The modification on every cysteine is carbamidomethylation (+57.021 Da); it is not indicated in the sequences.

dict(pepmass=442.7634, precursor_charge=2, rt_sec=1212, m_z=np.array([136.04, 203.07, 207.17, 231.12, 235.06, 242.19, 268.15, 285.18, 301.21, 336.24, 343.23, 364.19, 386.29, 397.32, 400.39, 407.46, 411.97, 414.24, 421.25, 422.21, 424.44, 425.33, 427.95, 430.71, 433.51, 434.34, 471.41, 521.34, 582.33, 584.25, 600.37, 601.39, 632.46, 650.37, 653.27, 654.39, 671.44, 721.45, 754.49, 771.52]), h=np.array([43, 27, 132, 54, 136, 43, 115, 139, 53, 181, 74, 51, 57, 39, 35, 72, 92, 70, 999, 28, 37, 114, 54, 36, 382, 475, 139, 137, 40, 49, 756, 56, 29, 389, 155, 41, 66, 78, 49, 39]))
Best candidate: LK(+43.01)EGAPVK (prob. 85%)
Share of listed intensity explained: 34%
Backbone bonds with an ion: 3 of 7
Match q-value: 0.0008
Measured neutral mass: 883.512 Da
Order not fixed by the main ion series: E3-A5, P6-K8
Peak labels: y6 (600.37); parent-H2O++ (433.51); b2 (285.18); y5 or b4 (471.41); b2-NH3 (268.15); b7-NH3 (721.45); y3 (343.23); y6 isotope (601.39); y7-NH3 (754.49); y6-H2O (582.33); y7 (771.52)

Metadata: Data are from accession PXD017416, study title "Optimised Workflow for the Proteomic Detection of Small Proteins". The sample analysed here came from Bacillus subtilis subsp. subtilis str. 168. Sample conditions: strain: 168 trp+; material: cells; extract: Lys-C digest; method: LTQ Orbitrap Elite, CID. The peptide ions were fragmented by CID. Fragment m/z values are accurate only to about 0.5.